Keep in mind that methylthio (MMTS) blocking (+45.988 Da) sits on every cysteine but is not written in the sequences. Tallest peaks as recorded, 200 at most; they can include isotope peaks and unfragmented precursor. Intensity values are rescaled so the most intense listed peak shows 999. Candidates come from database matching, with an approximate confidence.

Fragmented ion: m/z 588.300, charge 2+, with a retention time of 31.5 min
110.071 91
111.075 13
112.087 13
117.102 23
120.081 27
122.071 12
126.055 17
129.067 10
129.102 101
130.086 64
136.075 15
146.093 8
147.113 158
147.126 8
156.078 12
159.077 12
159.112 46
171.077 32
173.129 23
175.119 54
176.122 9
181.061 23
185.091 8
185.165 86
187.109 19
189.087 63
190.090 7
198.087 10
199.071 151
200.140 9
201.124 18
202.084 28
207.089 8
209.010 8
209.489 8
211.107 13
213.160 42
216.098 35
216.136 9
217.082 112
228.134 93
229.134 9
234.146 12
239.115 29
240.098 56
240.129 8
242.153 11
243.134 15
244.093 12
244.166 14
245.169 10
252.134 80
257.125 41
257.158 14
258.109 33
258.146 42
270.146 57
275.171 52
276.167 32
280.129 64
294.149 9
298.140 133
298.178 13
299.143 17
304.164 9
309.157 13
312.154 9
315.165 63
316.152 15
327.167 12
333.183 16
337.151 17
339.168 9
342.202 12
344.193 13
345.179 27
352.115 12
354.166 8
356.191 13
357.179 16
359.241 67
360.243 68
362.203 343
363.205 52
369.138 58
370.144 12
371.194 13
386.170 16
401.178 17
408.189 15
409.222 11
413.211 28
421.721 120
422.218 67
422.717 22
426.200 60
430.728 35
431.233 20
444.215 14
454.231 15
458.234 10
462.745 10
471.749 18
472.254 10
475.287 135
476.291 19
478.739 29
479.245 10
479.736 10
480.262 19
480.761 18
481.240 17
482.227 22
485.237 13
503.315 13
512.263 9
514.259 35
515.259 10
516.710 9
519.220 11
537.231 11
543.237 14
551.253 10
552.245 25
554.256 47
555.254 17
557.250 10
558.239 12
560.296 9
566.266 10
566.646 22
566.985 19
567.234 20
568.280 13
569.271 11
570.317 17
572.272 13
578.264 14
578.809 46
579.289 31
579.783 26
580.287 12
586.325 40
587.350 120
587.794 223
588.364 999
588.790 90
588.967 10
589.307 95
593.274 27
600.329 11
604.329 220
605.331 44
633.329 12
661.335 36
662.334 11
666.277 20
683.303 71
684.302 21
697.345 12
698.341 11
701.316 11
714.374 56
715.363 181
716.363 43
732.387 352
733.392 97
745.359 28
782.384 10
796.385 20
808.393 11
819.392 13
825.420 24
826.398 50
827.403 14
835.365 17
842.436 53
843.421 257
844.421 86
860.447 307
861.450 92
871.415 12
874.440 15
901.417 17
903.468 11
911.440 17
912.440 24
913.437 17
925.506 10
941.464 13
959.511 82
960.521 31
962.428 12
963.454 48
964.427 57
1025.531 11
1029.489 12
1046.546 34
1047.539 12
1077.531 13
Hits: {"ESVQQEISQK": 0.99}
Monoisotopic mass: 1174.5830 Da
Bonds covered: 9 of 9
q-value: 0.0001
Source protein: Titin (Ttn, A0A8I5ZUN3)
Protein's organism: Rattus norvegicus
Order not shown by the fragments: none
Fragment assignments: 147.113 [y1 +K], 275.171 [y2 +Q], 362.203 [y3 +S], 475.287 [y4 +I], 604.329 [y5 +E], 732.387 [y6 +Q], 860.447 [y7 +Q], 430.728 [y7²⁺], 959.511 [y8 +V], 480.262 [y8²⁺], 1046.546 [y9 +S], 217.082 [b2 +ES], 316.152 [b3 +V], 572.272 [b5 +QQ], 701.316 [b6 +E], 1029.489 [b9 +ISQ], 129.102 [y1-H2O], 130.086 [y1-NH3], 257.158 [y2-H2O], 258.146 [y2-NH3], 344.193 [y3-H2O], 345.179 [y3-NH3], 586.325 [y5-H2O], 714.374 [y6-H2O], 715.363 [y6-NH3], 842.436 [y7-H2O], 843.421 [y7-NH3], 421.721 [y7-H2O²⁺], 471.749 [y8-NH3²⁺], 199.071 [b2-H2O], 298.140 [b3-H2O], 426.200 [b4-H2O], 554.256 [b5-H2O], 683.303 [b6-H2O], 796.385 [b7-H2O], 189.087 [a2], 579.289 [precursor-H2O²⁺], 579.783 [precursor-NH3²⁺], 159.112 [int(SV-CO)], 173.129 [int(IS-CO)], 187.109 [int(SV)], 198.087 [int(SQ-H2O)], 200.140 [int(VQ-CO)], 201.124 [int(IS)], 216.098 [int(SQ)], 228.134 [int(VQ)], 240.098 [int(QE-H2O)], 243.134 [int(EI)], 257.125 [int(QQ)], 258.109 [int(QE)], 315.165 [int(SVQ)], 356.191 [int(VQQ)], 371.194 [int(QEI)], 386.170 [int(QQE)], 485.237 [int(VQQE)], 190.090 [a2 13C], 299.143 [b3-H2O 13C], 363.205 [y3 13C], 422.218 [y7-H2O²⁺ 13C], 422.717 [y7-H2O²⁺ 13C2], 431.233 [y7²⁺ 13C], 472.254 [y8-NH3²⁺ 13C], 476.291 [y4 13C], 480.761 [y8²⁺ 13C], 580.287 [precursor-NH3²⁺ 13C], 605.331 [y5 13C], 684.302 [b6-H2O 13C], 716.363 [y6-NH3 13C], 733.392 [y6 13C], 844.421 [y7-NH3 13C], 861.450 [y7 13C], 960.521 [y8 13C]

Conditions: The sample is from Rattus norvegicus. Sample details: strain: BXH6 recombinant inbred; material: liver; genotype: Tuft1 nonsense mutant. Protease used: trypsin. MS/MS on Orbitrap Exploris 480, fragmentation by HCD.